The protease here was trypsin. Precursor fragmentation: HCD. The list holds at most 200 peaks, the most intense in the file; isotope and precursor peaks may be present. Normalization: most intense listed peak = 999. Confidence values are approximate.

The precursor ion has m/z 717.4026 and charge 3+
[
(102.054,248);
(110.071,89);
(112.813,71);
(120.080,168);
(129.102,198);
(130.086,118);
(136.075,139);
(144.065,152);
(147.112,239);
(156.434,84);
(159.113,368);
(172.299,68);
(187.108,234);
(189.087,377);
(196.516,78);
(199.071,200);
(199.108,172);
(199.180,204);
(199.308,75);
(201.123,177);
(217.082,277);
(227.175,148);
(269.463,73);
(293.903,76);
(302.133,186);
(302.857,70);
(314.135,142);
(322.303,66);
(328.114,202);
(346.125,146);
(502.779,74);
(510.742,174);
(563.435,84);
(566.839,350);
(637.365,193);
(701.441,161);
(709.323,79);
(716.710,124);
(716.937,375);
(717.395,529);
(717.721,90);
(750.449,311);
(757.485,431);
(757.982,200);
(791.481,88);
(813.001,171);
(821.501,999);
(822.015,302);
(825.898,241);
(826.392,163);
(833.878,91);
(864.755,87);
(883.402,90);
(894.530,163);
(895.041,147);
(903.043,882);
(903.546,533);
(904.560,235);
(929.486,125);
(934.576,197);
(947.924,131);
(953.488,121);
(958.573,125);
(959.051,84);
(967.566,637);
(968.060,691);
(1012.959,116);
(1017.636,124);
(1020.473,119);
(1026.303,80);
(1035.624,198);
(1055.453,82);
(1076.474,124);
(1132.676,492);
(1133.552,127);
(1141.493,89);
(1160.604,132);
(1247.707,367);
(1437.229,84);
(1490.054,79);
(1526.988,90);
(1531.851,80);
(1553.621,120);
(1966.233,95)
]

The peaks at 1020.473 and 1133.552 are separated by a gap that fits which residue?
The gap comes to 113.079. The residue that fits is leucine or isoleucine (L/I), residue mass 113.084.

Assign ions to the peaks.
102.054 = Imm-E; 120.080 = Imm-F; 129.102 = y1-H2O; 130.086 = y1-NH3; 136.075 = Imm-Y; 147.112 = y1; 189.087 = a2; 199.071 = b2-H2O; 199.180 = internal II-CO; 217.082 = b2; 227.175 = internal II; 328.114 = b3-H2O; 346.125 = b3; 510.742 = b8++; 757.485 = y12++; 757.982 = y12++ M+1; 791.481 = y6; 813.001 = y13-NH3++; 821.501 = y13++; 894.530 = y14-NH3++; 903.043 = y14++; 903.546 = y14++ M+1; 958.573 = y15-H2O++; 959.051 = y15-NH3++; 967.566 = y15++; 968.060 = y15++ M+1; 1017.636 = y8; 1020.473 = b8; 1133.552 = b9

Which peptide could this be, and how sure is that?
DTEYQLNRIILFDRLLK
Reliability: high

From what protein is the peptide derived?
TBC domain-containing protein kinase-like protein (TBCK, Q8TEA7), residues 434 to 450.

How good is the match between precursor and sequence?
We calculate m/z 717.4038, so the error is -1.7 ppm.

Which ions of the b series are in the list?
b2, b3, b8 and b9.

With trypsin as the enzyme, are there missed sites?
It contains 2, located after R8 and R14.